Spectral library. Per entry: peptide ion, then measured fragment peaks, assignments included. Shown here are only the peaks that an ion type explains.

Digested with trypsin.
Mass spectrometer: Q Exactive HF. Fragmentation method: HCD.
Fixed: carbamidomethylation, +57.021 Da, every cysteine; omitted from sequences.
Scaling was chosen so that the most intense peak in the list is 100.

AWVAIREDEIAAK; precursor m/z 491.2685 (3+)
(607.840 100) = y11++
(258.123 59) = b2
(147.113 53) = y1
(230.129 52) = a2
(558.306 43) = y10++
(129.102 43) = y1-H2O
(218.150 31) = y2
(200.139 31) = y2-H2O
(130.086 30) = y1-NH3
(159.091 18) = immonium W
(289.186 18) = y3
(700.878 11) = y12++
Certainty: 0.99

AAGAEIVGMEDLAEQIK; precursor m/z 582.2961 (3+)
(588.335 100) = y5
(816.445 78) = y7
(517.300 63) = y4
(945.490 62) = y8
(129.102 61) = y1-H2O
(147.113 35) = y1
(400.182 35) = b5
(130.086 35) = y1-NH3
(104.053 34) = immonium M
(513.270 28) = b6
(115.087 24) = a2
(260.198 22) = y2
(258.108 20) = GAE internal
Certainty: 0.99

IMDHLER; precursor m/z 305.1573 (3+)
(175.119 100) = y1
(110.071 72) = immonium H
(277.655 68) = y4++
(417.246 40) = y3
(400.690 28) = y6++
(104.053 28) = immonium M
(335.169 26) = y5++
(669.330 25) = y5
(158.092 11) = y1-NH3
(554.305 10) = y4
(112.087 10) = immonium R-NH3
(391.682 9) = y6-H2O++
Certainty: 0.98

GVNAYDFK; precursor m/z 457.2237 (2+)
(129.102 100) = a2
(120.081 67) = immonium F
(136.076 47) = immonium Y
(294.181 22) = y2
(757.351 19) = y6
(157.097 16) = b2
(147.113 16) = y1
(643.310 11) = y5
(130.086 10) = y1-NH3
(409.207 9) = y3
(572.271 9) = y4
(271.139 7) = b3
Certainty: 0.99